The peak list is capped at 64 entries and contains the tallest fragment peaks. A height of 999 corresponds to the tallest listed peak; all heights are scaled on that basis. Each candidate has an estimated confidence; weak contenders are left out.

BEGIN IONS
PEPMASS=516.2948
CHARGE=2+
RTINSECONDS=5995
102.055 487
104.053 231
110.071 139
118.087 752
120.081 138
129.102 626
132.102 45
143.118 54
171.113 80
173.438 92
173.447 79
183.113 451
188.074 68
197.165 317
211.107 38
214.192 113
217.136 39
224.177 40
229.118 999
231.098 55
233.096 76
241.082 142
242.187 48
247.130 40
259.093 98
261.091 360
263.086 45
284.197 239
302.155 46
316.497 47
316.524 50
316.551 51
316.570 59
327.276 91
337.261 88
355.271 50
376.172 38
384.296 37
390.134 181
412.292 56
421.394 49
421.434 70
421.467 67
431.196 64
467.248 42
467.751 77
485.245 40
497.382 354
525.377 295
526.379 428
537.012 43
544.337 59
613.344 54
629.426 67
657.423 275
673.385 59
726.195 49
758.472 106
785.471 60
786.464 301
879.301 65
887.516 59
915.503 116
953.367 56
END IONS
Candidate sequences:
* KIIGIMEEV (99%)
Modified residues: none
Formula: C46H82N10O14S
Precursor error: +1.7 ppm
Bond coverage: 7 of 8
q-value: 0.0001
Protein: DNA mismatch repair protein Msh6 (MSH6, P52701)
Location: 870-878
Organism: Homo sapiens
Neutral mass: 1030.575 Da
Order not fixed by the main ion series: K1-I2
Peak identities:
* 102.055 = imm. E
* 104.053 = imm. M
* 118.087 = y1
* 214.192 = a2
* 224.177 = b2-H2O
* 229.118 = y2-H2O
* 242.187 = b2
* 247.130 = y2
* 284.197 = int IIG
* 302.155 = int GIM
* 327.276 = a3
* 337.261 = b3-H2O
* 355.271 = b3
* 376.172 = y3
* 384.296 = a4
* 390.134 = int MEE
* 412.292 = b4
* 431.196 = int GIME
* 497.382 = a5
* 525.377 = b5

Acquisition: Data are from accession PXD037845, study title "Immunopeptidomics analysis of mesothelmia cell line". The sample was sourced from Homo sapiens. Which protease was used? None; the peptides were measured undigested. Data were collected on Orbitrap Fusion.